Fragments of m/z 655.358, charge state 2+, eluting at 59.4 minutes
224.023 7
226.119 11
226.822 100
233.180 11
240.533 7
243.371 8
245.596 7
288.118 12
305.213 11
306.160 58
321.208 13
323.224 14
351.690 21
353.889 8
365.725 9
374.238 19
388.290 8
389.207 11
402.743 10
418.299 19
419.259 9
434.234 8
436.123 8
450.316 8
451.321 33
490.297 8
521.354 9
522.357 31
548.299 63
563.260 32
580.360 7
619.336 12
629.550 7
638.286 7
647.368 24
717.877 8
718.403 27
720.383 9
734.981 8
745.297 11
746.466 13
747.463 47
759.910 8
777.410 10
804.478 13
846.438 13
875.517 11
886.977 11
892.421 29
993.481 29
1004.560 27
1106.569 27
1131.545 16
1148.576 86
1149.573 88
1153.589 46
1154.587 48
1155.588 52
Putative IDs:
#1 (tmtpro)-LSIEGAEMR: probable, 95%
Elemental formula: C49[13C]7H97N13[15N]2O18S; Backbone bonds with an ion: 5 of 8; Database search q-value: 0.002; Source protein: Zinc finger DksA/TraR C4-type domain-containing protein (Bd3874, Q6MGQ0); Location: 106-114
Fragment matches:
305.21  intact tag
306.16  y2
418.30  b1
563.26  y5
747.46  b4
804.48  b5
875.52  b6
892.42  y8
1004.56  b7
Likely co-fragmented peptide: (tmtpro)-QDTAGSELLPQAK(tmtpro), 3+, precursor 656.04. Ions: y1 451.32, y2 522.36, b2 548.30, b4 720.38, b5 777.41, b7 993.48, b8 1106.57

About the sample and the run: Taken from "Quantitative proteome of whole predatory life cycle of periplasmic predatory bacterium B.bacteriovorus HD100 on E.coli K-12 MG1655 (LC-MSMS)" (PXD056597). Taxon: Bdellovibrio bacteriovorus HD100. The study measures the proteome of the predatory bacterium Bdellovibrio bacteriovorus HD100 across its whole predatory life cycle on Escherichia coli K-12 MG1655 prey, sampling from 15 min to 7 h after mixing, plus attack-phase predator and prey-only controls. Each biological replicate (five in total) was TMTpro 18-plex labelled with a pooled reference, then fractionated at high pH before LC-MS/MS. Experimental condition: strain: HD100 and K-12 MG1655; material: cell pellet; genotype: wild type; medium: Ca/HEPES buffer. Proteolysis was carried out with trypsin. Instrument: Orbitrap Fusion Lumos.